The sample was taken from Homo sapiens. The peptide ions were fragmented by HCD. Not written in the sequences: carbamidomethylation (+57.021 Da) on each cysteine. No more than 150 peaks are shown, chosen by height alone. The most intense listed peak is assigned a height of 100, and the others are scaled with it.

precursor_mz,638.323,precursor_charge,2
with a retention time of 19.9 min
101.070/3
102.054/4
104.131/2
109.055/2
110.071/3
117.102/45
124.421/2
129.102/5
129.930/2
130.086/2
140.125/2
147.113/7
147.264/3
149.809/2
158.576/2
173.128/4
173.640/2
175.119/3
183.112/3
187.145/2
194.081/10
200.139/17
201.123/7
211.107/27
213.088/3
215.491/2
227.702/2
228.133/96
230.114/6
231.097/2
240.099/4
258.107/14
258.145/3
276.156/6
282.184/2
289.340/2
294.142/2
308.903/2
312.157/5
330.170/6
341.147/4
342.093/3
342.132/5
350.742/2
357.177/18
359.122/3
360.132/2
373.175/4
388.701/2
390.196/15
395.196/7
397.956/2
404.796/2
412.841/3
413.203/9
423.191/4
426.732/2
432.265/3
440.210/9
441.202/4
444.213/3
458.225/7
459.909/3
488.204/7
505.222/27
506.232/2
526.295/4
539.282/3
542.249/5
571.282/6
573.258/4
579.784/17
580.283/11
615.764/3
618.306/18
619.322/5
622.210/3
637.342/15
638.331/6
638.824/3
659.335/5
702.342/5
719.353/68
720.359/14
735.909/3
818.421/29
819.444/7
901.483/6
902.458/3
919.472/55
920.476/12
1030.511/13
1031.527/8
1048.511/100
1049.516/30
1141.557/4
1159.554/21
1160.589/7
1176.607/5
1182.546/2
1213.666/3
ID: VQETVTIDNEK
Probability correct: 99%
Mods: none | Calculated monoisotopic mass: 1274.6354 Da | Share of listed intensity explained: 71% | Backbone bonds with an ion: 9 of 10 | Protein: Gastrokine-2 (GKN2, Q86XP6) | Position in protein: 36-46 | Taxon: Homo sapiens | Residues the ladder does not order: V1-Q2
Fragment matches:
101.070 → Imm-Q
102.054 → Imm-E
129.102 → y_1-H2O
130.086 → y_1-NH3
147.113 → y_1
173.128 → internal TV-CO
183.112 → internal TV-H2O
200.139 → a_2
201.123 → internal TV
211.107 → b_2-NH3
213.088 → internal ET-H2O
228.133 → b_2
230.114 → internal QE-CO
231.097 → internal ET
240.099 → internal QE-H2O
258.107 → internal QE
258.145 → y_2-H2O
276.156 → y_2
357.177 → b_3
373.175 → y_3-NH3
390.196 → y_3
440.210 → b_4-H2O
441.202 → b_4-NH3
458.225 → b_4
488.204 → y_4-NH3
505.222 → y_4
539.282 → b_5-H2O
579.784 → y_10-H2O^2+
580.283 → y_10-H2O^2+ 13C
618.306 → y_5
719.353 → y_6
720.359 → y_6 13C
818.421 → y_7
919.472 → y_8
920.476 → y_8 13C
1030.511 → y_9-H2O
1048.511 → y_9
1049.516 → y_9 13C
1159.554 → y_10-NH3